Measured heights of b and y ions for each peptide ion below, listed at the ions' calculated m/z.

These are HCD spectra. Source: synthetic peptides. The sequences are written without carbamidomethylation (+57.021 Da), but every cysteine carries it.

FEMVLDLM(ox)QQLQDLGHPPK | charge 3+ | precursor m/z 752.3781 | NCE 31
147.113 ... 7 [y1] / 244.166 ... 14 [y2] / 277.118 ... 92 [b2] / 341.218 ... 100 [y3] / 408.159 ... 22 [b3]
478.277 ... 4 [y4] / 507.227 ... 4 [b4] / 535.299 ... 12 [y5] / 620.311 ... 3 [b5] / 648.383 ... 10 [y6]
704.356 ... 9 [y12 2+] / 760.898 ... 10 [y13 2+] / 763.410 ... 12 [y7] / 818.412 ... 13 [y14 2+] / 874.954 ... 16 [y15 2+]
891.468 ... 15 [y8] / 924.488 ... 7 [y16 2+] / 990.008 ... 8 [y17 2+] / 1004.552 ... 14 [y9] / 1132.611 ... 9 [y10]
1260.670 ... 8 [y11]

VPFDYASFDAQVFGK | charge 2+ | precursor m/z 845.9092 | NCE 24
147.113 ... 16 [y1] / 197.128 ... 27 [b2] / 204.134 ... 18 [y2] / 344.197 ... 15 [b3] / 351.203 ... 43 [y3]
450.271 ... 13 [y4] / 459.224 ... 23 [b4] / 622.287 ... 20 [b5] / 649.367 ... 16 [y6] / 693.324 ... 20 [b6]
764.394 ... 13 [y7] / 796.375 ... 100 [y14 2+] / 911.462 ... 11 [y8] / 998.494 ... 43 [y9] / 1042.452 ... 8 [b9]
1069.531 ... 47 [y10] / 1232.595 ... 25 [y11] / 1241.547 ... 11 [b11] / 1340.616 ... 8 [b12] / 1347.622 ... 28 [y12]
1494.690 ... 28 [y13]

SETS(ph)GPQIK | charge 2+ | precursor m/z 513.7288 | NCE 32
147.113 ... 90 [y1] / 217.082 ... 12 [b2] / 260.197 ... 45 [y2] / 271.668 ... 2 [y5 2+] / 318.130 ... 2 [b3]
388.255 ... 4 [y3] / 485.308 ... 46 [y4] / 542.330 ... 100 [y5]

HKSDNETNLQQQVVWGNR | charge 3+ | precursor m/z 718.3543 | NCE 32
175.119 ... 16 [y1] / 266.161 ... 10 [b2] / 289.162 ... 6 [y2] / 346.183 ... 43 [y3] / 406.680 ... 4 [b7 2+]
463.702 ... 17 [b8 2+] / 468.220 ... 7 [b4] / 520.244 ... 18 [b9 2+] / 532.263 ... 83 [y4] / 582.263 ... 4 [b5]
584.273 ... 16 [b10 2+] / 631.331 ... 100 [y5] / 648.302 ... 17 [b11 2+] / 711.306 ... 10 [b6] / 712.332 ... 23 [b12 2+]
730.399 ... 57 [y6] / 761.866 ... 6 [b13 2+] / 811.400 ... 5 [b14 2+] / 812.353 ... 9 [b7] / 858.458 ... 62 [y7]
926.396 ... 31 [b8] / 986.517 ... 77 [y8] / 1039.480 ... 26 [b9] / 1114.575 ... 29 [y9] / 1167.539 ... 18 [b10]
1227.659 ... 4 [y10] / 1295.597 ... 5 [b11]

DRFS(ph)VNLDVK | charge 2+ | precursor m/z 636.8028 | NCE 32
147.113 ... 74 [y1] / 246.181 ... 100 [y2] / 272.135 ... 7 [b2] / 361.208 ... 15 [y3] / 419.204 ... 4 [b3]
474.292 ... 4 [y4] / 586.202 ... 3 [b4] / 687.404 ... 6 [y6] / 799.313 ... 22 [b6] / 912.398 ... 18 [b7]
1027.424 ... 52 [b8] / 1126.493 ... 8 [b9]

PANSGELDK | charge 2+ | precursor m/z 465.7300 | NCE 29
147.113 ... 45 [y1] / 169.097 ... 57 [b2] / 262.140 ... 37 [y2] / 283.140 ... 8 [b3] / 375.224 ... 13 [y3]
561.288 ... 22 [y5] / 648.320 ... 41 [y6] / 762.363 ... 97 [y7] / 833.400 ... 100 [y8]

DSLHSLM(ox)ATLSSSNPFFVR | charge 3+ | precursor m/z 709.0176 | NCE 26
175.119 ... 12 [y1] / 274.187 ... 11 [y2] / 333.192 ... 24 [y5 2+] / 390.214 ... 9 [y6 2+] / 400.684 ... 13 [b7 2+]
421.256 ... 9 [y3] / 436.203 ... 16 [b8 2+] / 453.209 ... 3 [b4] / 477.246 ... 1 [y8 2+] / 486.726 ... 53 [b9 2+]
520.762 ... 11 [y9 2+] / 543.268 ... 18 [b10 2+] / 568.324 ... 9 [y4] / 577.304 ... 2 [y10 2+] / 586.784 ... 27 [b11 2+]
653.325 ... 8 [b6] / 665.377 ... 100 [y5] / 779.420 ... 42 [y6] / 800.361 ... 18 [b7] / 866.452 ... 44 [y7]
871.398 ... 21 [b8] / 926.433 ... 2 [b17 2+] / 953.484 ... 47 [y8] / 972.445 ... 37 [b9] / 1040.516 ... 88 [y9]
1085.530 ... 11 [b10] / 1153.600 ... 14 [y10] / 1172.562 ... 5 [b11] / 1460.669 ... 4 [b14]

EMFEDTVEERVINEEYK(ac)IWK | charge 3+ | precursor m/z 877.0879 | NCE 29
147.113 ... 13 [y1] / 261.090 ... 44 [b2] / 333.192 ... 51 [y2] / 408.159 ... 7 [b3] / 446.276 ... 19 [y3]
616.382 ... 8 [y4] / 760.417 ... 14 [y11 2+] / 779.445 ... 13 [y5] / 824.938 ... 30 [y12 2+] / 889.460 ... 62 [y13 2+]
908.488 ... 10 [y6] / 938.994 ... 50 [y14 2+] / 989.518 ... 64 [y15 2+] / 1037.530 ... 7 [y7] / 1047.031 ... 100 [y16 2+]
1111.552 ... 74 [y17 2+] / 1151.573 ... 22 [y8] / 1185.087 ... 93 [y18 2+] / 1264.657 ... 8 [y9]